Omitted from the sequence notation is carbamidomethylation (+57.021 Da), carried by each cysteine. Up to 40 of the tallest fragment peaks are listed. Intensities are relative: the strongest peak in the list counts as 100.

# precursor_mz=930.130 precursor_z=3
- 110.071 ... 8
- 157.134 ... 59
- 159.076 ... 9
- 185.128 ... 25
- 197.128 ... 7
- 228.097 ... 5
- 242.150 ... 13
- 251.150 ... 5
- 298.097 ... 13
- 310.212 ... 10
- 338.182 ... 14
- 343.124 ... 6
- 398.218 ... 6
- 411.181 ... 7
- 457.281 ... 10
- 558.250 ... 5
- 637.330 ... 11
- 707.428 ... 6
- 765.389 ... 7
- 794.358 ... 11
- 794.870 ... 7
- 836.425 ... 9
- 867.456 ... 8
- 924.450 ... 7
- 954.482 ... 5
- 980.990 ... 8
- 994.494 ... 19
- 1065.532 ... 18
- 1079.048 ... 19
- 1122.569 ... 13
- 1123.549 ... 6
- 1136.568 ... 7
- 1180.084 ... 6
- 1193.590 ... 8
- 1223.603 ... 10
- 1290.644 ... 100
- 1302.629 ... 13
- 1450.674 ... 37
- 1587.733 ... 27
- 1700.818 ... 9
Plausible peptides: {"ALGTSDSPVLFIHCPGAAGTAQGLEYR": "99%"}
Modifications: only the fixed ones
Molecular formula: C122H190N34O39S
Calculated monoisotopic mass: 2787.3650 Da
Cleavages seen: 20 of 26
Observed mass: 2787.368 Da
Peak labels:
- 110.071 ... 8 <imm(H)>
- 157.134 ... 59 <a2>
- 159.076 ... 9 <GT internal>
- 185.128 ... 25 <b2>
- 197.128 ... 7 <PV internal>
- 228.097 ... 5 <?>
- 242.150 ... 13 <b3>
- 251.150 ... 5 <IH internal>
- 298.097 ... 13 <HC internal>
- 310.212 ... 10 <PVL internal>
- 338.182 ... 14 <y2>
- 343.124 ... 6 <?>
- 398.218 ... 6 <FIH internal>
- 411.181 ... 7 <IHC internal>
- 457.281 ... 10 <PVLF internal>
- 558.250 ... 5 <FIHC internal>
- 637.330 ... 11 <y5>
- 707.428 ... 6 <PVLFIH internal>
- 765.389 ... 7 <y6>
- 794.358 ... 11 <?>
- 794.870 ... 7 <?>
- 836.425 ... 9 <y7>
- 867.456 ... 8 <?>
- 924.450 ... 7 <y17^2>
- 954.482 ... 5 <?>
- 980.990 ... 8 <y18^2>
- 994.494 ... 19 <y9>
- 1065.532 ... 18 <y10>
- 1079.048 ... 19 <y20^2>
- 1122.569 ... 13 <y21^2>
- 1123.549 ... 6 <?>
- 1136.568 ... 7 <y11>
- 1180.084 ... 6 <y22^2>
- 1193.590 ... 8 <y12>
- 1223.603 ... 10 <y23^2>
- 1290.644 ... 100 <y13>
- 1302.629 ... 13 <y25^2>
- 1450.674 ... 37 <y14>
- 1587.733 ... 27 <y15>
- 1700.818 ... 9 <y16>

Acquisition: How were the ions fragmented? By HCD. Origin: chemical peptide synthesis.